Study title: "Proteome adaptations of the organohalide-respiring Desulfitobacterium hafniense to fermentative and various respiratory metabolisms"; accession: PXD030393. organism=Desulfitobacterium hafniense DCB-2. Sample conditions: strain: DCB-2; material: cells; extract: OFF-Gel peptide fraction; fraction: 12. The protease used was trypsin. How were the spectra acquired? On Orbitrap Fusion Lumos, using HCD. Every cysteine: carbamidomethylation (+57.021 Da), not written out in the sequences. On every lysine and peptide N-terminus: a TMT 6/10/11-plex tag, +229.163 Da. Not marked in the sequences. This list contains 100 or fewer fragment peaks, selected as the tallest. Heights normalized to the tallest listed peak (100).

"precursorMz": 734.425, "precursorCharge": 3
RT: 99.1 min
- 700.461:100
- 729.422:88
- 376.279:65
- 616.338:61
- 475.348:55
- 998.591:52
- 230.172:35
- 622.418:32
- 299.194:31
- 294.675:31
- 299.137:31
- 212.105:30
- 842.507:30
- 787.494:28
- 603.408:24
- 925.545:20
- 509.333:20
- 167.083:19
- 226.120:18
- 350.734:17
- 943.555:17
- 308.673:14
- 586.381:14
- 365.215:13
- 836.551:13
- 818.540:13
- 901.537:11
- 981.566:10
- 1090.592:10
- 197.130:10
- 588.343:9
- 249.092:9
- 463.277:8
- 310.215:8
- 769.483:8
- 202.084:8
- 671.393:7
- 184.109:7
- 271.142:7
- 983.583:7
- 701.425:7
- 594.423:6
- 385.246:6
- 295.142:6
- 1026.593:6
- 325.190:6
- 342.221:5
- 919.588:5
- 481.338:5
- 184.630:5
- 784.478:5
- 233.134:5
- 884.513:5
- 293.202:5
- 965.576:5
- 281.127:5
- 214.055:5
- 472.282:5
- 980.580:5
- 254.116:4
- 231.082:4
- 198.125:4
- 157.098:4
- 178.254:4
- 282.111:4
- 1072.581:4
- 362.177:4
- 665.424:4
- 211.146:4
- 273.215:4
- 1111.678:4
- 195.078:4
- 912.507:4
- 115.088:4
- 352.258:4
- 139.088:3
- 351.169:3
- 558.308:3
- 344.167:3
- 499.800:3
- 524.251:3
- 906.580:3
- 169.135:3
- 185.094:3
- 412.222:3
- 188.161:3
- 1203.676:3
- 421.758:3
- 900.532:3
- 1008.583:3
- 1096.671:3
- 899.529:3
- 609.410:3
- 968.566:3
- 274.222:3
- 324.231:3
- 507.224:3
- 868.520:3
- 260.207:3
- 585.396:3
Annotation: {"y1": 376.279, "y2": 475.348, "y3": 603.408, "y4": 700.461, "y4 2+": 350.734, "y5": 787.494, "y6": 901.537, "y7": 998.591, "y7 2+": 499.800, "y8": 1111.678, "b3": 616.338, "b4": 729.422, "b5": 842.507, "b6": 943.555, "b7": 1090.592, "b8": 1203.676, "y3-H2O": 585.396, "y3-NH3": 586.381, "y4-NH3 2+": 342.221, "y5-H2O": 769.483, "y5-H2O 2+": 385.246, "y6-NH3": 884.513, "y7-H2O": 980.580, "y7-NH3": 981.566, "b6-H2O": 925.545, "b7-CH4SO": 1026.593, "b7-H2O": 1072.581, "a3": 588.343, "a4": 701.425, "internal-SP-CO": 157.098, "internal-SP-H2O": 167.083, "internal-PN-CO": 184.109, "internal-SP": 185.094, "internal-PQ-CO": 198.125, "internal-NS": 202.084, "internal-LP": 211.146, "internal-PN": 212.105, "internal-PQ": 226.120, "internal-TM[Oxidation]-H2O": 231.082, "internal-TM[Oxidation]": 249.092, "internal-PNS-H2O": 281.127, "internal-PNS": 299.137, "internal-LPN": 325.190, "internal-ITM[Oxidation]-H2O": 344.167, "internal-ITM[Oxidation]": 362.177, "internal-LPNS": 412.222, "internal-PNSPQ": 524.251, "cleaved tag": 230.172}
Potential peptides:
1. CP[Oxidation]LIITM[Oxidation]LPNSPQVK | moderate, 75%
Measured neutral mass: 2200.253 Da